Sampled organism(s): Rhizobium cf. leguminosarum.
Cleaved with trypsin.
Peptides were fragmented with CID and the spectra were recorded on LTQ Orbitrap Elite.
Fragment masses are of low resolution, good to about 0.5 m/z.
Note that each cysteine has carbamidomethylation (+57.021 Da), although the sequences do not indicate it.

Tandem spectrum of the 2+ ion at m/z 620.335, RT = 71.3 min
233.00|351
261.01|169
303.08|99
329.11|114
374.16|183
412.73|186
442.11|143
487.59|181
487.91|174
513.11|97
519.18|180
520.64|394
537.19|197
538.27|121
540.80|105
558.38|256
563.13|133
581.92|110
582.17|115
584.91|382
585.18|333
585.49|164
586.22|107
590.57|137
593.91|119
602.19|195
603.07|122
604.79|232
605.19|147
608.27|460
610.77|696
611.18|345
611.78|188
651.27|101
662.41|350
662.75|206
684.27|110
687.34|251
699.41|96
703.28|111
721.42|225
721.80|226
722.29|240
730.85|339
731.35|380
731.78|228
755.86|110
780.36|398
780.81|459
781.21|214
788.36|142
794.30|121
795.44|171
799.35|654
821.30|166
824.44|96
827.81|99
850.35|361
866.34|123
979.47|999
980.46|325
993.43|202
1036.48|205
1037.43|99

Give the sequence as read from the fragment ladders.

The 2+ precursor at m/z 620.335 corresponds to a neutral mass of 1238.655 Da.

The y series is read from the C-terminus and starts from water plus a proton (19.018):
y? 303.08: +284.06 = a mass that would fit F + H, or H + M(+15.99), or K/Q + R
y? 374.16: +71.08 = A
y? 537.19: +163.03 = Y
y? 608.27: +71.08 = A
y? 721.42: +113.15 = L/I
y? 850.35: +128.93 = E
y? 979.47: +129.12 = E
Spacing between the final y ion and MH+: 260.19 = a mass that would fit E + M, or F + L/I, or L/I + M(+15.99), or P + Y

b series, N-terminal residue first, counted from a proton (1.007):
b2 261.01: +260.00 = a mass that would fit E + M, or F + L/I, or L/I + M(+15.99), or P + Y
b4 519.18: +258.17 = possibly E + E
b6 703.28: +184.10 = a mass that would fit A + L/I, or P + S
b7 866.34: +163.06 = Y
b9 1036.48: +170.14 = a mass that would fit A + V, or G + L/I
From the last b ion to the whole peptide (MH+, less water): 185.17 = a mass that would fit A + N, or G + K/Q

Joining the ladders at b 1036.48 and y 303.08: 98.89 = V

Combined: <gap 260.00>EELAYAV<gap 185.17>. These steps give only the mass of each gap. Read L as L or I.

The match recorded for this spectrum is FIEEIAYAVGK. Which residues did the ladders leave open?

260.00 Da is FI, whose residues add up to 260.152.
185.17 Da is GK, whose residues add up to 185.116.
Calculated mass 1238.655 Da; observed 1238.655 Da.

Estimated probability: 99%
Interpreted peaks:
y_9: 979.47
y_6: 608.27
y_8: 850.35
a_2: 233.00
precursor-H2O^2: 611.18
y_9 iso1: 980.46
y_7: 721.42
b_9: 1036.48
y_5: 537.19
y_4: 374.16
b_4: 519.18
b_2: 261.01
b_7: 866.34
b_6: 703.28
b_9 iso1: 1037.43
y_3: 303.08